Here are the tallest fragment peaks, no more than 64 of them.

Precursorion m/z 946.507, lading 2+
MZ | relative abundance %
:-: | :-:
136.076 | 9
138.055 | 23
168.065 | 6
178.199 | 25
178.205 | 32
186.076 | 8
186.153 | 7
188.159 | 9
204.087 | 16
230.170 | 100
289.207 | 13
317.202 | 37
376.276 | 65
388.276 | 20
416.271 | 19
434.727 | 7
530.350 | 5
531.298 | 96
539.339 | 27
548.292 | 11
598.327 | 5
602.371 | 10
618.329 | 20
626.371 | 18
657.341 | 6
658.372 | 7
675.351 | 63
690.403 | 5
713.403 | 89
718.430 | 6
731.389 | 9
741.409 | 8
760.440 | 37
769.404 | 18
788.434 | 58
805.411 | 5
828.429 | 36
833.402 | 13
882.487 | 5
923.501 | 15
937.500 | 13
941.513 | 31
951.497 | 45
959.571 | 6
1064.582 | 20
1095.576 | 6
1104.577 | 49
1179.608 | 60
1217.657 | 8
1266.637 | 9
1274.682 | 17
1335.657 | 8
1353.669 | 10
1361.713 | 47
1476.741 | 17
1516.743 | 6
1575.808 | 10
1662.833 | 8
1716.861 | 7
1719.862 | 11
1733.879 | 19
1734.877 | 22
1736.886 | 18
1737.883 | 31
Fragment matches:
* 230.170 = whole tag
* 531.298 = b3
* 713.403 = y4
* 376.276 = y1
* 675.351 = b5
* 1179.608 = b9
* 788.434 = b6
* 1104.577 = y7
* 1361.713 = y10
* 951.497 = b7
* 760.440 = a6
* 317.202 = b1
* 828.429 = y5
* 941.513 = y6
* 539.339 = y2
* 618.329 = b4
* 388.276 = a2
* 1064.582 = b8
* 416.271 = b2
* 626.371 = y3
* 1274.682 = y9
* 1476.741 = y11
* 923.501 = y6-H2O
* 289.207 = a1
* 937.500 = prec-H2O^2
* 1575.808 = y12
* 1353.669 = b11
* 1266.637 = b10
* 136.076 = Imm-Y
* 1217.657 = y8
* 1335.657 = b11-H2O
* 657.341 = b5-H2O
* 1516.743 = b12
Candidate peptides:
#1 (tmt)-SVDSGIYLDSSYK(tmt) (prob. 99%)
PTMs: a TMT 6/10/11-plex tag on the N-terminus and a TMT 6/10/11-plex tag on K13
Formula: C79[13C]8H136N16[15N]2O28
Matched intensity: 75%
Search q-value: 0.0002
From protein: Caspase-3 (Casp3, P70677)
Location: 26-38
Precursor neutral mass: 1890.999 Da

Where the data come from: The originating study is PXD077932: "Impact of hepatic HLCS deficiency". The sample analysed here came from Mus musculus. Recorded for this sample: run type: fraction series; material: liver; genotype: Hlcs floxed; time: 24 h fasted; tmt mix: eGFP-injected control and iCre-injected Hlcs liver knockout; fraction: 2. The sample was digested using trypsin. The peptide ions were fragmented by HCD; the mass spectrometer was Orbitrap Fusion Lumos.